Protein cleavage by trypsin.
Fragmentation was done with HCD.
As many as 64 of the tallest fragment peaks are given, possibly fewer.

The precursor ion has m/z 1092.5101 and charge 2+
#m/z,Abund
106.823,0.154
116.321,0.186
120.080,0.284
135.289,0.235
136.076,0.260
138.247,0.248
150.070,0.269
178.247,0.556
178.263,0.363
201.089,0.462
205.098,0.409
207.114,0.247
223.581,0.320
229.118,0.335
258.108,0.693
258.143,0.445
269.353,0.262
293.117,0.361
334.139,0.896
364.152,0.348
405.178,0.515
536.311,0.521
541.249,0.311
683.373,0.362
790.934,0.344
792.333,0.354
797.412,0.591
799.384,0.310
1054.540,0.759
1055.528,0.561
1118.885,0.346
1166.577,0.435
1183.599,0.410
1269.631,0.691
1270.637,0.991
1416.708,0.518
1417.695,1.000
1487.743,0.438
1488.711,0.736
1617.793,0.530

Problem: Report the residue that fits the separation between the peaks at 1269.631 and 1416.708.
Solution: Here the gap is 147.077, a match for phenylalanine (F) with its residue mass of 147.068.

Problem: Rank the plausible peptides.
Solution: FGEAYEAFSQAWNFFELK, probability 0.99

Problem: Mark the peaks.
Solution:
m/z 120.080: F immonium
m/z 136.076: Y immonium
m/z 205.098: b2
m/z 258.108: int. GEA
m/z 334.139: b3
m/z 364.152: int. EAY
m/z 405.178: b4
m/z 536.311: y4
m/z 683.373: y5
m/z 797.412: y6
m/z 1054.540: y8
m/z 1269.631: y10
m/z 1270.637: y10 isotope
m/z 1416.708: y11
m/z 1487.743: y12

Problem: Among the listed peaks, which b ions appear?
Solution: b2, b3 and b4.